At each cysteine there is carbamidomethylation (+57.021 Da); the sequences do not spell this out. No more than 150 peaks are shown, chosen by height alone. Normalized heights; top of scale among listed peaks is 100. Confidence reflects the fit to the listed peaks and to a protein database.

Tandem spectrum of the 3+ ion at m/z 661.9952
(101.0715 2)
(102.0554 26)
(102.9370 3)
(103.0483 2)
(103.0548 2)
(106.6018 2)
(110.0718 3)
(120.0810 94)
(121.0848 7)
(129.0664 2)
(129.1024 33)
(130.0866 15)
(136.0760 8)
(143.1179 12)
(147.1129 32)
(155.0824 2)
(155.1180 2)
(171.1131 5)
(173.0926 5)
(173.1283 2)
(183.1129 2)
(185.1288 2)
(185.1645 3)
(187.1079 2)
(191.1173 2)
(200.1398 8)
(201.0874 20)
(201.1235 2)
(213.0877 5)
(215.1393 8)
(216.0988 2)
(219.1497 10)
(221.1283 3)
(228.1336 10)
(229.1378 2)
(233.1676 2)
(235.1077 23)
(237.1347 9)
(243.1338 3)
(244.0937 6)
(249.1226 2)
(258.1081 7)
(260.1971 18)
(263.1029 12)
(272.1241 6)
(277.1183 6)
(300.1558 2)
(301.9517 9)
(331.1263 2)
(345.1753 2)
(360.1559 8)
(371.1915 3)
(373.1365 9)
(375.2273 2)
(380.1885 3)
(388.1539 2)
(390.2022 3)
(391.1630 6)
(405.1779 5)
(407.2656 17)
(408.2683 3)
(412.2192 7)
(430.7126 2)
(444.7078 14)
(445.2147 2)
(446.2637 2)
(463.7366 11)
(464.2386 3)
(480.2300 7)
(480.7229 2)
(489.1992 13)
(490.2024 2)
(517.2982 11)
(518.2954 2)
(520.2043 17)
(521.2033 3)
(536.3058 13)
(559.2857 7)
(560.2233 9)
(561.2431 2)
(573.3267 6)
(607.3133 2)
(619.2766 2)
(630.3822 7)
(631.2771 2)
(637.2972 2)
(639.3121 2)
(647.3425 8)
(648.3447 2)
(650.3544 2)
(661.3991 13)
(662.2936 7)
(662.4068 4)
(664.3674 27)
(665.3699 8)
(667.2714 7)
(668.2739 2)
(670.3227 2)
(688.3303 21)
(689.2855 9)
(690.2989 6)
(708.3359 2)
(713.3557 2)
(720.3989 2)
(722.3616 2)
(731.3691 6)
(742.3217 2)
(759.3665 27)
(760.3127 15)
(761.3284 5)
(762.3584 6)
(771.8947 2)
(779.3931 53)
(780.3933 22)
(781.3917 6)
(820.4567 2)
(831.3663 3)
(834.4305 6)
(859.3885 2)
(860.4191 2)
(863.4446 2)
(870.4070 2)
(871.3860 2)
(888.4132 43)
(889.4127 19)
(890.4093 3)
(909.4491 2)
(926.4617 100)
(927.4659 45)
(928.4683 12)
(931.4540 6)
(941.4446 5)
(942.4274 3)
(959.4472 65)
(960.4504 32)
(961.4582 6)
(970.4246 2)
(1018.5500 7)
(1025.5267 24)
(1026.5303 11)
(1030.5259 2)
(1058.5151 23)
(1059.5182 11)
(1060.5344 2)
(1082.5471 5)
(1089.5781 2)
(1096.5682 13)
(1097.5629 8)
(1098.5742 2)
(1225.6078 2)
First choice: KAPDFEAEAVFDQEFIK - almost certain, 99%
Molecular formula: C92H134N20O29; Theoretical neutral mass: 1982.9626 Da; Precursor error: +0.6 ppm; Explained intensity: 80%; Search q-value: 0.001; Precursor neutral mass: 1982.964 Da
Identified fragments:
147.1129 → y1
260.1971 → y2
407.2656 → y3
536.3058 → y4
664.3674 → y5
779.3931 → y6
390.2022 → y6(2+)
926.4617 → y7
463.7366 → y7(2+)
1025.5267 → y8
1096.5682 → y9
1225.6078 → y10
713.3557 → y12(2+)
200.1398 → b2
412.2192 → b4
559.2857 → b5
688.3303 → b6
759.3665 → b7
380.1885 → b7(2+)
888.4132 → b8
444.7078 → b8(2+)
959.4472 → b9
480.2300 → b9(2+)
1058.5151 → b10
129.1024 → y1-H2O
130.0866 → y1-NH3
518.2954 → y4-H2O
647.3425 → y5-NH3
183.1129 → b2-NH3
670.3227 → b6-H2O
870.4070 → b8-H2O
871.3860 → b8-NH3
941.4446 → b9-H2O
942.4274 → b9-NH3
731.3691 → a7
860.4191 → a8
931.4540 → a9
1030.5259 → a10
143.1179 → AV-CO internal
171.1131 → AV internal
173.0926 → EA-CO internal
201.0874 → EA internal
213.0877 → PD internal
216.0988 → DQ-CO internal
235.1077 → DF-CO internal
244.0937 → DQ internal
249.1226 → FE-CO internal
258.1081 → QE internal
263.1029 → DF internal
272.1241 → AEA internal
277.1183 → FE internal
300.1558 → EAV internal
360.1559 → PDF internal
371.1915 → AEAV internal
373.1365 → DQE internal
391.1630 → FDQ internal
405.1779 → QEF internal
489.1992 → PDFE internal
520.2043 → FDQE internal
101.0715 → imm Q
102.0554 → imm E
120.0810 → imm F
121.0848 → imm F+i
408.2683 → y3+i
464.2386 → y7(2+)+i
490.2024 → PDFE internal+i
521.2033 → FDQE internal+i
648.3447 → y5-NH3+i
665.3699 → y5+i
780.3933 → y6+i
781.3917 → y6+2i
889.4127 → b8+i
890.4093 → b8+2i
927.4659 → y7+i
928.4683 → y7+2i
960.4504 → b9+i
961.4582 → b9+2i
1026.5303 → y8+i
1059.5182 → b10+i
1097.5629 → y9+i
1098.5742 → y9+2i

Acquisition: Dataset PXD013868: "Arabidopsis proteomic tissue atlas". The sample under study is from Arabidopsis thaliana. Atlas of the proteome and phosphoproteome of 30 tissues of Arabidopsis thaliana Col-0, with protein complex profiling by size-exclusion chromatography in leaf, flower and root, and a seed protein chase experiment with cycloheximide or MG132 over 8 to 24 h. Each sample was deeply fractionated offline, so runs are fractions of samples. Digestion protease: trypsin. Mass spectrometer Q Exactive HF, fragmentation HCD.